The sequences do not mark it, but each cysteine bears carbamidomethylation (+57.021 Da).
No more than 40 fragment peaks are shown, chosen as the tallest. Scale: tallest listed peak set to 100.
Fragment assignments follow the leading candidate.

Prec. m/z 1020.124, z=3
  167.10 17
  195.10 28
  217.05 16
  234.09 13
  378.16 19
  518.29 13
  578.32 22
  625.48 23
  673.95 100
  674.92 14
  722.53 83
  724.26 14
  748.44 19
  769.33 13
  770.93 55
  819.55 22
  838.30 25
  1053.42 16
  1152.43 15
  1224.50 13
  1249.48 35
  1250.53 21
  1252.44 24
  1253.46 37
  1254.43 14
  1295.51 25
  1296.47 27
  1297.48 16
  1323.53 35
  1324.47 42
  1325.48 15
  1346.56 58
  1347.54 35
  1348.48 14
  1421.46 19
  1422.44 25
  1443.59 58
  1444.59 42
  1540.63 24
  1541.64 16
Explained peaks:
| m/z | ion |
|---|---|
| 217.05 | b2 |
| 234.09 | y2 |
| 378.16 | y4 |
| 578.32 | y6 |
| 625.48 | y13++ |
| 673.95 | y14++ |
| 722.53 | y15++ |
| 724.26 | b6 |
| 748.44 | y8 |
| 770.93 | y16++ |
| 819.55 | y17++ |
| 838.30 | b7 |
| 1053.42 | y22-H2O++ |
| 1152.43 | y12 |
| 1249.48 | y13 |
| 1250.53 | y13 iso1 |
| 1252.44 | b12-H3PO4 |
| 1323.53 | b13-H3PO4 |
| 1346.56 | y14 |
| 1347.54 | y14 iso1 |
| 1421.46 | b13 |
| 1443.59 | y15 |
| 1444.59 | y15 iso1 |
| 1540.63 | y16 |
| 1541.64 | y16 iso1 |
Sequence: [Acetyl]-SSS[Phospho]PSRNPTNAEAPPPPPTSTDAVAEGSSK
Probability: 65%
Also possible: [Acetyl]-SSSPS[Phospho]RNPTNAEAPPPPPTSTDAVAEGSSK, 20%; [Acetyl]-S[Phospho]SSPSRNPTNAEAPPPPPTSTDAVAEGSSK, 5%
Organism: Arabidopsis thaliana | Precursor neutral mass: 3057.350 Da

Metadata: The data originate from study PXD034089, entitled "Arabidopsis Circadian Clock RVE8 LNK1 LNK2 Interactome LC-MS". Sample from Arabidopsis thaliana. The experiment used Orbitrap Fusion Lumos as its mass spectrometer. Low-resolution MS/MS; allow 0.5 m/z on fragment masses.